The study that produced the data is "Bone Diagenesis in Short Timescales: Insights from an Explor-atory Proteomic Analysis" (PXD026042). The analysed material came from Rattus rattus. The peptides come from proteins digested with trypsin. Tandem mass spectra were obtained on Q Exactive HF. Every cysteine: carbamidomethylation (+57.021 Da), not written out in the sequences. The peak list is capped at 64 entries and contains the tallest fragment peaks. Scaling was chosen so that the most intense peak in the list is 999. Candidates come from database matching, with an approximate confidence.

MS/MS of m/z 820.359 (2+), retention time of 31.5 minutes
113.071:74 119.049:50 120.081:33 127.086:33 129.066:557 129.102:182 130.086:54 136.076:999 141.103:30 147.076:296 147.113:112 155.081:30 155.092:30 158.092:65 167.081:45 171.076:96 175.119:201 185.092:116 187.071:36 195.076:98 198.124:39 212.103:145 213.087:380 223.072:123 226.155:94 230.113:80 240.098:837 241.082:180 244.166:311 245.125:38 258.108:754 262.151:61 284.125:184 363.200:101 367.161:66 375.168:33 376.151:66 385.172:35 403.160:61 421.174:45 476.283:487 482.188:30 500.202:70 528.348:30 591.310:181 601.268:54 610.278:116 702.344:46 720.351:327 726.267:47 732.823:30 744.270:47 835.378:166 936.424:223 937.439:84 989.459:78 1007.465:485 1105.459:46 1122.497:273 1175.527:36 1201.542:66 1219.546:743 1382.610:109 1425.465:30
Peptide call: EQYPDATDEDLTSR 99%
Modified residues: none; Intensity explained: 73%; Bond coverage: 12 of 13; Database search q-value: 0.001; Protein match: Osteopontin (Spp1, P08721); Protein positions: 164-177; Neutral mass: 1638.703 Da; Termini: one end was not made by the enzyme
Fragment annotation:
113.071 74 ?
119.049 50 ?
120.081 33 ?
127.086 33 ?
129.066 557 ?
129.102 182 ?
130.086 54 ?
136.076 999 imm Y
141.103 30 ?
147.076 296 ?
147.113 112 ?
155.081 30 ?
155.092 30 ?
158.092 65 y1-NH3
167.081 45 ?
171.076 96 ?
175.119 201 y1
185.092 116 internal PD-CO
187.071 36 internal DA
195.076 98 ?
198.124 39 ?
212.103 145 ?
213.087 380 internal PD
223.072 123 ?
226.155 94 ?
230.113 80 a2
240.098 837 b2-H2O
241.082 180 b2-NH3
244.166 311 ?
245.125 38 y2-NH3
258.108 754 b2
262.151 61 y2
284.125 184 internal PDA
363.200 101 y3
367.161 66 ?
375.168 33 ?
376.151 66 internal YPD
385.172 35 internal PDAT
403.160 61 b3-H2O
421.174 45 b3
476.283 487 y4
482.188 30 ?
500.202 70 internal PDATD
528.348 30 ?
591.310 181 y5
601.268 54 y11-H2O^2+
610.278 116 y11^2+
702.344 46 y6-H2O
720.351 327 y6
726.267 47 ?
732.823 30 ?
744.270 47 ?
835.378 166 y7
936.424 223 y8
937.439 84 ?
989.459 78 y9-H2O
1007.465 485 y9
1105.459 46 y10-NH3
1122.497 273 y10
1175.527 36 ?
1201.542 66 y11-H2O
1219.546 743 y11
1382.610 109 y12
1425.465 30 ?